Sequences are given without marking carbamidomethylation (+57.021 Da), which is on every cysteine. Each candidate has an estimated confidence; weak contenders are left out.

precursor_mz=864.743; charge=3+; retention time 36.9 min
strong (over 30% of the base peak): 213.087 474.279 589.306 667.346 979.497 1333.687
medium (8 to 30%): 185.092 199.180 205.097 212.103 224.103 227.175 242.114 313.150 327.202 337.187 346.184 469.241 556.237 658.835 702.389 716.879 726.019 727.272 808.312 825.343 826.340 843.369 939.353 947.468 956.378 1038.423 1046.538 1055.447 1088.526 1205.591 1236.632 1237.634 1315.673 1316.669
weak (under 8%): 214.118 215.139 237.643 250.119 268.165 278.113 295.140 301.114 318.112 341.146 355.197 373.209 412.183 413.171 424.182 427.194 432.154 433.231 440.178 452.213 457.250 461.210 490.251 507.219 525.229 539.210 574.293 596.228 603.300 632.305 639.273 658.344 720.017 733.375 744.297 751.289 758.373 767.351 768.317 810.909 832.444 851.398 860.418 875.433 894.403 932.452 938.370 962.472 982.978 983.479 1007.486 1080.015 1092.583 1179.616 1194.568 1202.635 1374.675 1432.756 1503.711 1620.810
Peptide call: GFPDPNTNEGMVPGSINYIDGNRK (confident)
Mods: none | Elemental formula: C111H170N32O38S | Theoretical neutral mass: 2591.2075 Da | Share of listed intensity explained: 69% | Cleavages seen: 16 of 23 | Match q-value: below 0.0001 | Observed mass: 2591.207 Da
Annotation:
185.09: PD-CO internal
205.10: b2
212.10: PN internal
213.09: PD internal
224.10: PGS-H2O internal
237.64: y4^2
242.11: PGS internal
250.12: NY-CO internal
278.11: NY internal
295.14: PNT-H2O internal
301.11: NEG internal
313.15: PNT internal
318.11: EGM internal
355.20: PGSI internal
424.18: PDPN internal
427.19: PNTN internal
432.15: NEGM internal
433.23: y7^2
457.25: y4-NH3
469.24: PGSIN internal
474.28: y4
490.25: y8^2
525.23: PDPNT internal
556.24: PNTNE internal
589.31: y5
632.31: PGSINY internal
639.27: PDPNTN internal
658.34: y12-H2O^2
658.84: y12-NH3^2
667.35: y12^2
702.39: y6
716.88: y13^2
810.91: y15^2
826.34: b8-NH3
843.37: b8
875.43: y16^2
932.45: y17^2
962.47: y8-NH3
979.50: y8
982.98: y18^2
983.48: y18^2 isotope
1080.02: y20-NH3^2
1088.53: y20^2
1092.58: y9
1179.62: y10
1194.57: y22^2
1236.63: y11
1237.63: y11 isotope
1315.67: y12-H2O
1316.67: y12-NH3
1333.69: y12
1432.76: y13
1620.81: y15

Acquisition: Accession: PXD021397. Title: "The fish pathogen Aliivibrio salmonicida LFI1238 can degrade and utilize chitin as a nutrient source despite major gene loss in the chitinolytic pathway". The biological material was derived from Aliivibrio salmonicida LFI1238. The sample: strain: LFI1238; medium: minimal medium with 1% beta-chitin as sole carbon source; time: mid-exponential phase. Proteins were proteolysed with trypsin. How were the spectra acquired? On Q Exactive, using HCD.